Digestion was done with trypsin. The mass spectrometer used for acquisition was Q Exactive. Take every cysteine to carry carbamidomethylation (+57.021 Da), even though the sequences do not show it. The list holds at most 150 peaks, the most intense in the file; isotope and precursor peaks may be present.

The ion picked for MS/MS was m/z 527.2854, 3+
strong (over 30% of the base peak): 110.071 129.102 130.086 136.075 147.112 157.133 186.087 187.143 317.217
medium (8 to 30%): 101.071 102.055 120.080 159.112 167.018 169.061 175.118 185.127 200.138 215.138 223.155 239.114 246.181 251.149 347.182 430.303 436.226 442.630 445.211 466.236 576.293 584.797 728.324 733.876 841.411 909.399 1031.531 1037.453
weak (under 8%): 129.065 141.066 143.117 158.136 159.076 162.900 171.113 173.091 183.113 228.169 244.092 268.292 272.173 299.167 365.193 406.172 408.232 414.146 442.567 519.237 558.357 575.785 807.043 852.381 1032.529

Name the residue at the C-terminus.
K, lysine.

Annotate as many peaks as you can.
y1	147.11
y2	246.18
y3	317.22
y3^2	159.11
y4	430.30
y5	558.36
y9	1031.53
y10^2	584.80
y13^2	733.88
b2	185.13
b3	299.17
b10^2	575.79
y1-H2O	129.10
y1-NH3	130.09
y2-H2O	228.17
y10-NH3^2	576.29
a2	157.13
internal AV-CO	143.12
internal AV	171.11
internal AN	186.09
internal LH-CO	223.16
internal HT	239.11
internal EN	244.09
internal LH	251.15
internal NLH	365.19
internal ANLH	436.23
internal NLHT	466.24
immonium Q	101.07
immonium E	102.06
immonium H	110.07
a2+i	158.14
y9+i	1032.53

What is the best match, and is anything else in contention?
IANLHTENEQLAVK (confidence 0.99)